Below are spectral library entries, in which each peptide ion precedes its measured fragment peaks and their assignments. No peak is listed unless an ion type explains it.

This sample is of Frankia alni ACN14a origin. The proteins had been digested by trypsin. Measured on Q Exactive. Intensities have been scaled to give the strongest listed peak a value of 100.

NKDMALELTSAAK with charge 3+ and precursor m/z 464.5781
102.055 / 54.7 (immonium E)
129.102 / 51.8 (y1-H2O)
130.086 / 22.3 (y1-NH3)
147.113 / 46.1 (y1)
218.150 / 38.4 (y2)
242.114 / 13.9 (internal TSA-H2O)
260.125 / 11.4 (internal TSA)
289.188 / 24.8 (y3)
318.112 / 14.2 (internal DMA)
331.162 / 13.7 (internal TSAA)
358.172 / 16.7 (b3)
376.219 / 55.1 (y4)
477.267 / 95.7 (y5)
489.210 / 18.4 (b4)
543.226 / 11.3 (b5-NH3)
560.249 / 91.1 (b5)
590.352 / 87.4 (y6)
673.333 / 26.7 (b6)
701.379 / 28.8 (y7-H2O)
719.396 / 53.1 (y7)
802.379 / 23.0 (b7)
814.466 / 100.0 (y8-H2O)
ID confidence: firm